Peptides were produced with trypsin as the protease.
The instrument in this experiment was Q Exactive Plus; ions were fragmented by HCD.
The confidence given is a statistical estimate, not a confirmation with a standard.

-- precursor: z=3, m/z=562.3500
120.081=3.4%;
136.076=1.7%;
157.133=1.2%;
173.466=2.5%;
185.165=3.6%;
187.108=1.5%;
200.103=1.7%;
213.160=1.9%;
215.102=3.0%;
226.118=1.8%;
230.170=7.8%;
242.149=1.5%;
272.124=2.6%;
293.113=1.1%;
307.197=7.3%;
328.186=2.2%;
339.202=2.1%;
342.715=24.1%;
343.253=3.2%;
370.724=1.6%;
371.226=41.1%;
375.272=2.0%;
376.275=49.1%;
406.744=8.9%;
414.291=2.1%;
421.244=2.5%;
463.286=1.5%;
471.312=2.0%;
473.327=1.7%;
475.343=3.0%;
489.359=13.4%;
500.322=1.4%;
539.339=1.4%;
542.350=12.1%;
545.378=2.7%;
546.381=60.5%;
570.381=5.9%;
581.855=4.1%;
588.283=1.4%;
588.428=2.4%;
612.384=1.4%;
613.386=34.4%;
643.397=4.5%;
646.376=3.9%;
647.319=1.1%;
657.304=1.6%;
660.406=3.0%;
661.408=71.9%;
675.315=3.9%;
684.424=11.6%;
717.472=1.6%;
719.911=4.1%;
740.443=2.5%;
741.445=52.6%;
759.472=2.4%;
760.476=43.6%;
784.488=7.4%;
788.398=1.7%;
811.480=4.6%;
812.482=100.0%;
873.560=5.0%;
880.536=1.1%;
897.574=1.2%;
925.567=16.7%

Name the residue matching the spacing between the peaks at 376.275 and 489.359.
The gap amounts to 113.084; the matching residue is leucine or isoleucine (L/I) at residue mass 113.084.

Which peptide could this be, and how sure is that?
(tmt)-IAGAAAGAIVDGLK(tmt) - 99%

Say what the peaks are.
185.165,int. IV-CO
187.108,int. VD-CO
200.103,int. AGA
213.160,int. IV
215.102,int. VD
230.170,whole tag
242.149,int. GAI
272.124,int. VDG
328.186,int. IVD
343.253,b1
376.275,y1
414.291,b2
471.312,b3
489.359,y2
542.350,b4
546.381,y3
613.386,b5
643.397,y4-H2O
661.408,y4
684.424,b6
741.445,b7
760.476,y5
784.488,a8
812.482,b8
873.560,y6
897.574,a9
925.567,b9

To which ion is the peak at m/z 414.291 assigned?
You are looking at b2 at m/z 414.291, which corresponds to the first 2 residues (IA), charge 1+.

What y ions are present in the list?
y1, y2, y3, y4, y5 and y6.